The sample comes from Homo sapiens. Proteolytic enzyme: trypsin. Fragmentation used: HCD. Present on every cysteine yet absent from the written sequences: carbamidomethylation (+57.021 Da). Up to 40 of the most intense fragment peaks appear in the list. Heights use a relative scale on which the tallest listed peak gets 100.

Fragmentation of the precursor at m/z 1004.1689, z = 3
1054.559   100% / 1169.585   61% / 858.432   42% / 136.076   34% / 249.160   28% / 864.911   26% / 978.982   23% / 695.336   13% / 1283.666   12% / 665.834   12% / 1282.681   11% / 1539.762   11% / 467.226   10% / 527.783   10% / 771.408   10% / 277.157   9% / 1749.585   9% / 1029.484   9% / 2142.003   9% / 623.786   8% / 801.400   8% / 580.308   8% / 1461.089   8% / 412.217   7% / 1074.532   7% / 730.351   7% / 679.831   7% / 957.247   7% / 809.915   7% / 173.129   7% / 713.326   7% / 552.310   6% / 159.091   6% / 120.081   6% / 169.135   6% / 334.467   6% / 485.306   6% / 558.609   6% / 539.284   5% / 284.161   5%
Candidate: SIEHLDKMGM[Oxidation]SIIEQLDPVSFSNYLK
Match probability: 50%
Runners-up: SIEHLDKM[Oxidation]GMSIIEQLDPVSFSNYLK (40%)
The site of the modification is ambiguous.
Organism: Homo sapiens | Precursor neutral mass: 3009.485 Da
Matched peaks under the best match: 1054.56: y9, 1169.59: y10, 858.43: y7, 136.08: imm Y, 249.16: internal YL-CO, 864.91: b15++, 978.98: b17++, 695.34: b6, 1282.68: y11, 1539.76: y13, 467.23: b4, 527.78: y9++, 771.41: y6, 277.16: internal YL, 580.31: b5, 412.22: b7++, 679.83: b12++, 173.13: a2, 120.08: imm F, 284.16: internal PVS